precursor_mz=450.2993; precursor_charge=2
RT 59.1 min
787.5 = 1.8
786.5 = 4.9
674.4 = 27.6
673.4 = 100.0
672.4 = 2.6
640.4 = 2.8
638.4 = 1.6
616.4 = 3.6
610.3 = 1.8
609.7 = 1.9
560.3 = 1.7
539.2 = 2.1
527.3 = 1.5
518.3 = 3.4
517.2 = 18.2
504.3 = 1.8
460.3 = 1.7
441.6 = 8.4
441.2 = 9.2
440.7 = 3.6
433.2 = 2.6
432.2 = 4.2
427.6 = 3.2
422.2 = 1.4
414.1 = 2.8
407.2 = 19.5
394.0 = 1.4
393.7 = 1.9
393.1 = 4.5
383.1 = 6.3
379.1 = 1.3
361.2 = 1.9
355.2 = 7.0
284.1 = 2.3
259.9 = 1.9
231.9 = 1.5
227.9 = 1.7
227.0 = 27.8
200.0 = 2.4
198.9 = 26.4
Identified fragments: 361.2 (y3+ +TLK) | 517.2 (y5+ +GV) | 616.4 (y6+ +V) | 673.4 (y7+ +G) | 786.5 (y8+ +L) | 227.0 (b2+ +LL) | 284.1 (b3+ +G) | 383.1 (b4+ +V) | 539.2 (b6+ +GV) | 640.4 (b7+ +T) | 355.2 (a4+) | 441.2 (parent-H2O++) | 518.3 (y5+ 13C) | 674.4 (y7+ 13C) | 787.5 (y8+ 13C)
Best match: LLGVGVTLK
How sure: firm
Elemental formula: C42H78N10O11
Calculated mass: 898.5852 Da
Mass error: -1.2 ppm
Intensity explained: 68%
Backbone bonds with an ion: 6 of 8
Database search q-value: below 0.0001
Neutral mass: 898.584 Da
Order not fixed by the main ion series: G5-V6, L8-K9

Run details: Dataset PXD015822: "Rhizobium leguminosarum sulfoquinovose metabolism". The material is from Rhizobium cf. leguminosarum. Sample details: material: whole cell lysate; treatment: sulfoquinovose. The digest was prepared with trypsin. The instrument in this experiment was LTQ Orbitrap Elite; ions were fragmented by CID. MS2 resolution: low (0.5 m/z tolerance).